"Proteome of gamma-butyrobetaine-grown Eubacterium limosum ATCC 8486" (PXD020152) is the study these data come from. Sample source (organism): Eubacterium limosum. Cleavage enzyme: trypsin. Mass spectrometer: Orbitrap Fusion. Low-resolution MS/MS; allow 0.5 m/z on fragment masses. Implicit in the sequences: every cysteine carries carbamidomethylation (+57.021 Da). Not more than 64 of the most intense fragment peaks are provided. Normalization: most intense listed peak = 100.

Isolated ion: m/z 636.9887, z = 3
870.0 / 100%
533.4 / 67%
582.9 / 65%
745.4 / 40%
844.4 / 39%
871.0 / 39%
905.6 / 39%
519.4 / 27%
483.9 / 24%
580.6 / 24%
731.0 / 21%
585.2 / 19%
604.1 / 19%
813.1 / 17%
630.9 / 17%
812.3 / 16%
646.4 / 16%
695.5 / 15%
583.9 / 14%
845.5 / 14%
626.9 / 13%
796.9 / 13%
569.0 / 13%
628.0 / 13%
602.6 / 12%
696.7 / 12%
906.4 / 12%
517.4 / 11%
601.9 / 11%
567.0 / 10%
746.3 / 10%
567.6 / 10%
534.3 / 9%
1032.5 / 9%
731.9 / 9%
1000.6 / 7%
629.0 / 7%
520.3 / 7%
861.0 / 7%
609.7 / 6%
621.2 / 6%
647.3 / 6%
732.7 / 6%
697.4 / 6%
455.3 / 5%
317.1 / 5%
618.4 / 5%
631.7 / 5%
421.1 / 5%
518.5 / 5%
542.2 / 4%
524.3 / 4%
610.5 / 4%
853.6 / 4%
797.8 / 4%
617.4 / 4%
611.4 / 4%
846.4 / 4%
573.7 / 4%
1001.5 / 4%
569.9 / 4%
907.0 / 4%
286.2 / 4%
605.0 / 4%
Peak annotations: y16^2 870.0 | b10^2 533.4 | b11^2 582.9 | y7 745.4 | y8 844.4 | y17^2 905.6 | b9^2 483.9 | y16^3 580.6 | y14^2 731.0 | y17^3 604.1 | y15^2 812.3 | y6 646.4 | y13^2 695.5 | y8 M+1 845.5 | y12^2 626.9 | b15^2 796.9 | y5 517.4 | y7 M+1 746.3 | y10 1000.6 | y6 M+1 647.3 | b8^2 455.3 | y3 317.1 | y5 M+1 518.5 | b16^2 853.6 | y10 M+1 1001.5 | b3 286.2
First choice: VADYAHDHGVVVEAELGK
Posterior probability: 0.99
Mods: none
Calculated mass: 1907.9377 Da
Matched intensity: 62%
Cleavages seen: 14 of 17
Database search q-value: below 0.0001
Neutral mass: 1907.944 Da
Stretches of unproven order: D7-H8, A14-E15, G17-K18